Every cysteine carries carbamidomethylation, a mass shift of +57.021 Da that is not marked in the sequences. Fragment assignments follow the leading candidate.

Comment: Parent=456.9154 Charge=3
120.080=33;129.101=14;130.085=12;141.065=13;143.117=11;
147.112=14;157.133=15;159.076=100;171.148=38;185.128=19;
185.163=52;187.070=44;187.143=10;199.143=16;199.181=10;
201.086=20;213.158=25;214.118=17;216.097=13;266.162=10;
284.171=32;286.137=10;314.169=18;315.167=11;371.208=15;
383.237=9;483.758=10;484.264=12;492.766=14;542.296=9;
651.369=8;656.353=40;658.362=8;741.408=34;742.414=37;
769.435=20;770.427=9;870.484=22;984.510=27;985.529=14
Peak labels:
- a2, 159.076
- internal LV-CO, 185.163
- b2, 187.070
- y5, 656.353
- internal VV-CO, 171.148
- y2, 284.171
- y8, 984.510
- internal LV, 213.158
- y7, 870.484
- y6, 769.435
- internal VN, 214.118
- internal VV, 199.143
- y1, 147.112
- y8++, 492.766
- y1-H2O, 129.101
- internal NT, 216.097
- y8-H2O++ M+1, 484.264
- y1-NH3, 130.085
- internal VNT, 315.167
- y8-H2O++, 483.758
- y2-H2O, 266.162
- b3, 286.137
- y3, 383.237
- y9++, 542.296
Leading candidate: DAVVNTLCLVHK
Posterior probability: 99%
Modified residues: only the fixed ones
Elemental formula: C59H101N17O18S
Intensity explained: 68%
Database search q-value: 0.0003
Protein match: Dynein heavy chain, cytoplasmic (dhc-1, Q19020)

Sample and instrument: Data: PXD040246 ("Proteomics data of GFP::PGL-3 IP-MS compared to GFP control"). Organism(s): Caenorhabditis elegans. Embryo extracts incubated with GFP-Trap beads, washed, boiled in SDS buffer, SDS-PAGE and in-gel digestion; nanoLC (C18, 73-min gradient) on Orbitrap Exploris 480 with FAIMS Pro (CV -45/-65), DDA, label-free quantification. Peptides were produced with trypsin as the protease. Tandem mass spectra were obtained on Orbitrap Exploris 480 by means of HCD fragmentation.